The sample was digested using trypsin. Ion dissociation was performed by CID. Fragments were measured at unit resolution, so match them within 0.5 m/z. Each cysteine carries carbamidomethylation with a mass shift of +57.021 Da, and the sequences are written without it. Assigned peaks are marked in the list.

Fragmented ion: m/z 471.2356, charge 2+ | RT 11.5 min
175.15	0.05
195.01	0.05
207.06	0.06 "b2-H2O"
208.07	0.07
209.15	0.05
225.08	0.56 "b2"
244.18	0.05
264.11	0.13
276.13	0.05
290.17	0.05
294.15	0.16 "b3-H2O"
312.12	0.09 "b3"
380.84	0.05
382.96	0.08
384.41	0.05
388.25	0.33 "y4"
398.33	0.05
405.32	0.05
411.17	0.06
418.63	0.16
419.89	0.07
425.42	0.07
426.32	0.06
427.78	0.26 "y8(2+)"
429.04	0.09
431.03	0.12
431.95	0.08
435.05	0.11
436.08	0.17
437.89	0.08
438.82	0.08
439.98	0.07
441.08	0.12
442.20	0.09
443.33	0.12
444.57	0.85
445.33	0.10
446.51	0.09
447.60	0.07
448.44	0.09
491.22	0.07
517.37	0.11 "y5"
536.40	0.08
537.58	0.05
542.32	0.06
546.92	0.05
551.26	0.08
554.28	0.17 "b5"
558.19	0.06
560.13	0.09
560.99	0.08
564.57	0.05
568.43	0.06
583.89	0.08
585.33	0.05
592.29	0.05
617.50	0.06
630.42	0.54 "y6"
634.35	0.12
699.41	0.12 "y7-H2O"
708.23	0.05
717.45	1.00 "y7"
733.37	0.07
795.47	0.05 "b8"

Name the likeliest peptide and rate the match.
SHSLEGPSK (confidence 99%)

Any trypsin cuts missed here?
Zero.

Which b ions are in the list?
b2, b3, b5 and b8.